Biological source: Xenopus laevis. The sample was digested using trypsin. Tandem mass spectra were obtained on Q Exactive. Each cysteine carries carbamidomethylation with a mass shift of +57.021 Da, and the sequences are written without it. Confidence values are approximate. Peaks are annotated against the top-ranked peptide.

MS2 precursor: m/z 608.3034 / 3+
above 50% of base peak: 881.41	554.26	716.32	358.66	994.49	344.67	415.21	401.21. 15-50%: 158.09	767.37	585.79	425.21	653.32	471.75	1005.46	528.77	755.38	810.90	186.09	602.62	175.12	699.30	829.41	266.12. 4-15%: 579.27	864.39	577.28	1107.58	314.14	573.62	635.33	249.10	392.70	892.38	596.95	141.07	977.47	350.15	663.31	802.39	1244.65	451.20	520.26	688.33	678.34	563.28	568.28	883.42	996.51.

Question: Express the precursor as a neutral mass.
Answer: Using (m/z − 1.00728) × 3, the mass is 1821.888 Da.

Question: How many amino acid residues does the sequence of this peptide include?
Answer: 15 residues in total.

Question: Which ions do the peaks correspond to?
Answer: 175.12 is y(1) +R, 425.21 is y(3) +SY, 554.26 is y(4) +E, 653.32 is y(5) +V, 767.37 is y(6) +N, 881.41 is y(7) +N, 994.49 is y(8) +L, 1107.58 is y(9) +I, 755.38 is y(12)²⁺ +HQH, 186.09 is b(2) +NA, 314.14 is b(3) +Q, 451.20 is b(4) +H, 579.27 is b(5) +Q, 716.32 is b(6) +H, 358.66 is b(6)²⁺, 829.41 is b(7) +I, 415.21 is b(7)²⁺, 471.75 is b(8)²⁺ +L, 528.77 is b(9)²⁺ +N, 585.79 is b(10)²⁺ +N, 635.33 is b(11)²⁺ +V, 864.39 is y(7)-NH3, 977.47 is y(8)-NH3, 678.34 is y(11)-NH3²⁺, 810.90 is y(13)-NH3²⁺, 699.30 is b(6)-NH3, 350.15 is b(6)-NH3²⁺, 520.26 is b(9)-NH3²⁺, 577.28 is b(10)-NH3²⁺, 158.09 is a(2), 688.33 is a(6), 602.62 is precursor-NH3³⁺, 266.12 is internal QH

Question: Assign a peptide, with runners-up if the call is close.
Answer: {"NAQHQHILNNVESYR": "confident, 99%"}

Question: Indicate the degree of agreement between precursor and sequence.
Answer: Referenced to the computed m/z of 608.3030, the error is +0.7 ppm.

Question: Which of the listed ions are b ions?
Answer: b2, b3, b4, b5, b6, b7, b8, b9, b10 and b11.

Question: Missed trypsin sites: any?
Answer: None were missed.